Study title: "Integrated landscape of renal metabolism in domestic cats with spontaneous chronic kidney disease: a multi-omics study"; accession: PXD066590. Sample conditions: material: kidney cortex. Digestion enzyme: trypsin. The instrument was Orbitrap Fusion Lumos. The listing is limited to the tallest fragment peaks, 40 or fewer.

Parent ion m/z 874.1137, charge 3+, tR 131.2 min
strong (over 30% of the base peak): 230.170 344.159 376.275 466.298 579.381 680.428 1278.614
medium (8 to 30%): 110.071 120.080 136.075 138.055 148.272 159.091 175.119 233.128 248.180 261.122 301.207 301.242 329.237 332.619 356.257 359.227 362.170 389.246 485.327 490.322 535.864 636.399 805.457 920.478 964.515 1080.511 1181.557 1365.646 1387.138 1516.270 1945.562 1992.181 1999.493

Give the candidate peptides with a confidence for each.
1. (tmt)-VHLTPYTVDSPTC(cam)DFLELQR - confident

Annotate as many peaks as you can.
b4+ at 680.43, whole tag at 230.17, b3+ at 579.38, b2+ at 466.30, y10+ at 1278.61, internal TPY-H2O at 344.16, y8+ at 1080.51, y1+ at 175.12, y9+ at 1181.56, y11+ at 1365.65, internal PY-CO at 233.13, a1+ at 301.24, y6+ at 805.46, imm. H at 110.07, imm. Y at 136.08, imm. F at 120.08, internal PY at 261.12, internal TPY at 362.17, y7+ at 920.48, b5++ at 389.25, b1+ at 329.24

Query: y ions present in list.
y1, y6, y7, y8, y9, y10 and y11.